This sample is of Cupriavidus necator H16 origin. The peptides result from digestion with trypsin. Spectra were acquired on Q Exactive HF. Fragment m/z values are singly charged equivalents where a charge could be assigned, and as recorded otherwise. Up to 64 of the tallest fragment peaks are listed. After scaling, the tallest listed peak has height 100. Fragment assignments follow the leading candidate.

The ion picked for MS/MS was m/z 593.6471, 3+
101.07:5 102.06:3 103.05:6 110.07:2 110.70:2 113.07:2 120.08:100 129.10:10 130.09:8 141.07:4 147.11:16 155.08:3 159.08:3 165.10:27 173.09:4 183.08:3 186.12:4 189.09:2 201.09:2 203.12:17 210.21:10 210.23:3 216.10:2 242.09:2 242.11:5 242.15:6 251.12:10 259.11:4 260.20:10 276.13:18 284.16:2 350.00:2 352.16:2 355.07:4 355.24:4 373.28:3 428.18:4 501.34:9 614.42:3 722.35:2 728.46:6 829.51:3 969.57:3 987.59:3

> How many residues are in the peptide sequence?
Residue count: 18.

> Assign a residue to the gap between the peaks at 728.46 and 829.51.
With a residue mass of 101.05, threonine (T) matches the gap of 101.05.

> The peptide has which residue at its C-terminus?
Lysine (K).

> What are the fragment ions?
| m/z | ion |
|---|---|
| 147.11 | y1 +K |
| 260.20 | y2 +L |
| 373.28 | y3 +L |
| 501.34 | y5 +GA |
| 614.42 | y6 +L |
| 728.46 | y7 +N |
| 829.51 | y8 +T |
| 987.59 | y10 +GT |
| 276.13 | b2 +FQ |
| 129.10 | y1-H2O |
| 130.09 | y1-NH3 |
| 969.57 | y10-H2O |
| 259.11 | b2-NH3 |
| 141.07 | internal TG-H2O |
| 155.08 | internal TA-H2O |
| 159.08 | internal TG |
| 173.09 | internal TA |
| 216.10 | internal TN |
| 242.15 | internal LGA |
| 355.24 | internal LGAL |
| 101.07 | imm. Q |
| 120.08 | imm. F |

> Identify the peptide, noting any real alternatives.
FQADTGTAGTTNLGALLK (secure, 99%)

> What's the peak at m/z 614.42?
Ion: y6. m/z: 614.42. Corresponds to the last 6 residues (LGALLK), charge 1+.

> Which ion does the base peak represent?
m/z 120.08 is identified as imm. F, representing the immonium ion of phenylalanine.

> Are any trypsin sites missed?
There are none.

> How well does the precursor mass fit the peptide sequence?
Compared with the calculated m/z (593.6476), the error amounts to -0.9 ppm.